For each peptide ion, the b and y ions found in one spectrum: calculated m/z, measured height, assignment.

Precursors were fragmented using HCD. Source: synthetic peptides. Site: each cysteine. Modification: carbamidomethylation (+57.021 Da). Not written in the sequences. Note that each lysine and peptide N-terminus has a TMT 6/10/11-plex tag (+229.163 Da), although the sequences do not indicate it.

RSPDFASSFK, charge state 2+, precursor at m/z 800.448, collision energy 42
* 376.28 : 61 [y1]
* 386.27 : 58 [b1]
* 416.73 : 4 [b5^2]
* 473.30 : 19 [b2]
* 495.76 : 5 [b7^2]
* 523.34 : 27 [y2]
* 570.36 : 6 [b3]
* 610.38 : 21 [y3]
* 685.38 : 100 [b4]
* 697.41 : 27 [y4]
* 768.45 : 14 [y5]
* 832.45 : 4 [b5]
* 903.49 : 6 [b6]
* 915.51 : 41 [y6]
* 1030.54 : 6 [y7]
* 1077.55 : 4 [b8]
* 1127.59 : 14 [y8]
* 1214.63 : 7 [y9]

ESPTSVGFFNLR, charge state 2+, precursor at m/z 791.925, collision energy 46
* 175.12 : 93 [y1]
* 288.20 : 19 [y2]
* 359.21 : 100 [b1]
* 402.25 : 12 [y3]
* 446.24 : 62 [b2]
* 543.30 : 6 [b3]
* 549.31 : 11 [y4]
* 644.35 : 26 [b4]
* 696.38 : 5 [y5]
* 731.38 : 57 [b5]
* 753.40 : 16 [y6]
* 830.45 : 14 [b6]
* 852.47 : 8 [y7]
* 887.47 : 51 [b7]
* 939.50 : 11 [y8]
* 1034.54 : 10 [b8]
* 1040.55 : 5 [y9]
* 1137.61 : 12 [y10]
* 1181.60 : 1 [b9]
* 1224.64 : 8 [y11]

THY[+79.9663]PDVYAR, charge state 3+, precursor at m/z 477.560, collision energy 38
* 175.12 : 20 [y1]
* 234.64 : 30 [b2^2]
* 246.16 : 7 [y2]
* 312.16 : 10 [y5^2]
* 331.22 : 24 [b1]
* 356.16 : 23 [b3^2]
* 360.69 : 16 [y6^2]
* 409.22 : 22 [y3]
* 462.20 : 26 [b5^2]
* 468.28 : 100 [b2]
* 508.29 : 48 [y4]
* 511.73 : 3 [b6^2]
* 550.73 : 1 [y8^2]
* 623.31 : 34 [y5]
* 711.31 : 10 [b3]
* 720.37 : 53 [y6]
* 923.39 : 2 [b5]
* 963.40 : 4 [y7]

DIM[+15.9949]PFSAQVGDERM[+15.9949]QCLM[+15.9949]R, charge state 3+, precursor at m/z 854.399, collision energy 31
* 175.12 : 44 [y1]
* 345.20 : 67 [b1]
* 458.28 : 44 [b2]
* 513.74 : 22 [y7^2]
* 578.26 : 100 [y8^2]
* 605.32 : 56 [b3]
* 846.42 : 11 [b13^2]
* 978.94 : 33 [y16^2]
* 1007.51 : 11 [b7]
* 1135.57 : 22 [b8]
* 1406.68 : 33 [b11]

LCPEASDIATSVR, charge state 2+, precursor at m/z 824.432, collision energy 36
* 175.12 : 49 [y1]
* 274.19 : 6 [y2]
* 343.25 : 72 [b1]
* 361.22 : 7 [y3]
* 462.27 : 5 [y4]
* 503.28 : 77 [b2]
* 533.30 : 11 [y5]
* 646.39 : 100 [y6]
* 729.38 : 24 [b4]
* 761.42 : 7 [y7]
* 800.42 : 16 [b5]
* 848.45 : 14 [y8]
* 887.45 : 7 [b6]
* 919.48 : 31 [y9]
* 1002.48 : 90 [b7]
* 1048.53 : 9 [y10]
* 1115.56 : 15 [b8]
* 1145.58 : 92 [y11]
* 1186.60 : 16 [b9]
* 1287.65 : 12 [b10]
* 1305.61 : 58 [y12]
* 1374.68 : 5 [b11]
* 1473.75 : 11 [b12]

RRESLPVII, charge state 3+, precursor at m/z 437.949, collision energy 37
* 132.10 : 28 [y1]
* 245.19 : 10 [y2]
* 271.69 : 11 [b2^2]
* 336.21 : 4 [b3^2]
* 344.25 : 1 [y3]
* 379.73 : 11 [b4^2]
* 386.27 : 1 [b1]
* 436.27 : 39 [b5^2]
* 463.79 : 5 [y8^2]
* 484.80 : 100 [b6^2]
* 534.33 : 78 [b7^2]
* 542.37 : 1 [b2]
* 590.87 : 4 [b8^2]
* 871.53 : 1 [b5]
* 968.58 : 1 [b6]
* 1067.65 : 2 [b7]

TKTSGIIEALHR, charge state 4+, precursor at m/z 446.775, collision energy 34
* 156.59 : 3 [y2^2]
* 175.12 : 18 [y1]
* 213.13 : 3 [y3^2]
* 248.65 : 3 [y4^2]
* 312.18 : 13 [y2]
* 313.17 : 3 [y5^2]
* 344.74 : 2 [b2^2]
* 369.72 : 3 [y6^2]
* 395.27 : 2 [b3^2]
* 425.26 : 15 [y3]
* 426.26 : 3 [y7^2]
* 438.78 : 6 [b4^2]
* 467.29 : 99 [b5^2]
* 496.30 : 31 [y4]
* 523.83 : 100 [b6^2]
* 537.33 : 1 [b11^3]
* 580.38 : 24 [b7^2]
* 625.34 : 36 [y5]
* 644.90 : 16 [b8^2]
* 680.42 : 4 [b9^2]
* 738.43 : 8 [y6]
* 933.58 : 1 [b5]